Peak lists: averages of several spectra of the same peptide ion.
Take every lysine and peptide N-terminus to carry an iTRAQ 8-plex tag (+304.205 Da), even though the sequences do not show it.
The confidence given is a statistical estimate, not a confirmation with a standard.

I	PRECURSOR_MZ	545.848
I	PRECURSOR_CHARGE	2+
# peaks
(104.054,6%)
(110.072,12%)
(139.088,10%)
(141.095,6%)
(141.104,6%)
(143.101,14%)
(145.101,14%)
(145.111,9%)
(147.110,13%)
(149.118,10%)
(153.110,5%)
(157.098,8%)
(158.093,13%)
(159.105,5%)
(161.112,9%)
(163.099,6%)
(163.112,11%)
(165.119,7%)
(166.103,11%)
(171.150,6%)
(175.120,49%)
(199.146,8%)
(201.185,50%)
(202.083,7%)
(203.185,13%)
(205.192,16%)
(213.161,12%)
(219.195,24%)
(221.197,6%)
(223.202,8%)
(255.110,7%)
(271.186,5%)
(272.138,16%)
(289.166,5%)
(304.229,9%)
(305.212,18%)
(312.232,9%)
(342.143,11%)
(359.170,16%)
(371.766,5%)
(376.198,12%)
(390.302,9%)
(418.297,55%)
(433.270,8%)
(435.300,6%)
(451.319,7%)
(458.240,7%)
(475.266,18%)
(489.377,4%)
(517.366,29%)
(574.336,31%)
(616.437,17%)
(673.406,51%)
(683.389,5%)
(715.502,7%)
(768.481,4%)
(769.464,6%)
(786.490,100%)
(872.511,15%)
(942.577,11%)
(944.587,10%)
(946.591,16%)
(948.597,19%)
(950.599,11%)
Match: LVVVSNR
Chance of being right: 0.99
Modifications: only the fixed ones
Calculated monoisotopic mass: 1089.6813 Da
Explained intensity: 38%
Bonds covered: 6 of 6
Stretches of unproven order: none
Labelled peaks:
mz,ion
175.120,y1+ +R
289.166,y2+ +N
376.198,y3+ +S
475.266,y4+ +V
574.336,y5+ +V
673.406,y6+ +V
418.297,b1+ +L
517.366,b2+ +V
616.437,b3+ +V
715.502,b4+ +V
158.093,y1-NH3+
272.138,y2-NH3+
359.170,y3-NH3+
458.240,y4-NH3+
390.302,a1+
489.377,a2+
305.212,intact tag

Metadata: The sample comes from Escherichia coli. Spectra were acquired by HCD fragmentation.